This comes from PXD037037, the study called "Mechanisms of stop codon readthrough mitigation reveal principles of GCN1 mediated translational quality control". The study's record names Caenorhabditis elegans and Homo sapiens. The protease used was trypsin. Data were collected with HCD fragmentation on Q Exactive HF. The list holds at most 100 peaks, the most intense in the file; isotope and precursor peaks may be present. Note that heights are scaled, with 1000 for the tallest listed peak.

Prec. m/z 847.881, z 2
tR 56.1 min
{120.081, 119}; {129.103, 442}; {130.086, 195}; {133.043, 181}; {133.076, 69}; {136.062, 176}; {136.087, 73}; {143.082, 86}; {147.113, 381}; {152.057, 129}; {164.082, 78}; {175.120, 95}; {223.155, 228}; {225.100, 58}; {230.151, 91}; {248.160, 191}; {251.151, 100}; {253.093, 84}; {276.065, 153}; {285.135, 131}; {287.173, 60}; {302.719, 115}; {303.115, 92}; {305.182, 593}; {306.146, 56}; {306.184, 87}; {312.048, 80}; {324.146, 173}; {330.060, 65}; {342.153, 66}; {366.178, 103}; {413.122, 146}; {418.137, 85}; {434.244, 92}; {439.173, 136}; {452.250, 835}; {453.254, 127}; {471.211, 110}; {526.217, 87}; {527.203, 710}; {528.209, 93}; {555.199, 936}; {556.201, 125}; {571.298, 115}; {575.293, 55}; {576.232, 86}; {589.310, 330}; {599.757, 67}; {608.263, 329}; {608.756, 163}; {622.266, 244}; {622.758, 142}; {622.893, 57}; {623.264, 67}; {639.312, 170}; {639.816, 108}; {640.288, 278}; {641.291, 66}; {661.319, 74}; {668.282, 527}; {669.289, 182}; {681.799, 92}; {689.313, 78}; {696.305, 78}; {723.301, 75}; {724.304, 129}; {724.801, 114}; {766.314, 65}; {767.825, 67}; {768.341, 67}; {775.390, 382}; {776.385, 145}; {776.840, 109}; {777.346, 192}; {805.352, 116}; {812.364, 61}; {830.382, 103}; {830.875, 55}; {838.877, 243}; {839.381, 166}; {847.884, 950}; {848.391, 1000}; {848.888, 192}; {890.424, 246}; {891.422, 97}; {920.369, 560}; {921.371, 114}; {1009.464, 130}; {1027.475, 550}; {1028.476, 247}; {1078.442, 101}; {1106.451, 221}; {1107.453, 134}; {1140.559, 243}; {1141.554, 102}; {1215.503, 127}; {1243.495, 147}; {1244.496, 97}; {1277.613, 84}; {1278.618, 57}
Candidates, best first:
  AAC[Carbamidomethyl]DHIHDWHFGTK 0.99
Chemical formula: C75H103N23O21S | Intensity explained: 84% | Protein: Malate dehydrogenase, cytoplasmic (mdh-1, Q9UAV5) | Protein positions: 250-263 | Taxon: Caenorhabditis elegans | Order taken from the database: none
Peaks accounted for: y1 147.113, y2 248.160, y3 305.182, y4 452.250, y5 589.310, y6 775.390, y7 890.424, y8 1027.475, y9 1140.559, y10 1277.613, y10^2 639.312, y12^2 776.840, y13^2 812.364, b2 143.082, b3 303.115, b4 418.137, b5 555.199, b6 668.282, b7 805.352, b8 920.369, b9 1106.451, b10 1243.495, b10^2 622.266, b12^2 724.304, y1-18 129.103, y1-17 130.086, y2-18 230.151, y3-18 287.173, y4-18 434.244, y5-18 571.298, y8-18 1009.464, a5 527.203, a6 640.288, a7 777.346, precursor-18^2 838.877, precursor^2 847.884, internal-HI-28 223.155, internal-DH-28 225.100, internal-HI 251.151, internal-DH 253.093, internal-C[Carbamidomethyl]D 276.065, internal-HF 285.135, internal-FGT 306.146, internal-WH 324.146, internal-DHI 366.178, internal-C[Carbamidomethyl]DH 413.122, internal-HDW 439.173, internal-WHF 471.211, internal-HDWH 576.232, immonium F 120.081, immonium C(cam) 133.043, y3+i 306.184, y4+i 453.254, a5+i 528.209, b5+i 556.201, y10^2+i 639.816, a6+i 641.291, b6+i 669.289, b12^2+i 724.801, precursor-18^2+i 839.381, precursor^2+i 848.391, precursor^2+2i 848.888, y7+i 891.422, b8+i 921.371, y8+i 1028.476, b9+i 1107.453, y9+i 1141.554, b10+i 1244.496, y10+i 1278.618